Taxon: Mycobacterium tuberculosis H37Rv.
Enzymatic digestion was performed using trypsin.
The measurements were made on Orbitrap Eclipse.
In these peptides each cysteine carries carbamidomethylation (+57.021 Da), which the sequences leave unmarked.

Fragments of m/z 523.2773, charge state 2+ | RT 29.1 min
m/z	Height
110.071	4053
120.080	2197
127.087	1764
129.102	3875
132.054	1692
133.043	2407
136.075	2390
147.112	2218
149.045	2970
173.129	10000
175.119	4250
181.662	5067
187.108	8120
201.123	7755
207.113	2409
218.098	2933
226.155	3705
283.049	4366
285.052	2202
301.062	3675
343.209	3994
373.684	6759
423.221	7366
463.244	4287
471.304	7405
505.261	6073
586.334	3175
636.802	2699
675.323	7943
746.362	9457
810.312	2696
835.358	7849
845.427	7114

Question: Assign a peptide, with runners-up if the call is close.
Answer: SLVCDKPAR
Estimated confidence: confident, 99%
Runners-up: none in contention

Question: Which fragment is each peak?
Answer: C(cam) immonium 133.043, a_2 173.129, y_1 175.119, b_2 201.123, int. KP 226.155, y_3 343.209, y_6^2 373.684, y_7^2 423.221, y_4 471.304, y_5 586.334, y_6 746.362, y_7 845.427

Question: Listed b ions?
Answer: b2.

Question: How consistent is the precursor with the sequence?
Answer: The computed m/z is 523.2766; the error is therefore +1.4 ppm.

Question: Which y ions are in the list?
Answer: y1, y3, y4, y5, y6 and y7.

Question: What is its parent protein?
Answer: Universal stress protein Rv2026c (Rv2026c, P9WFD1), residues 238 to 246.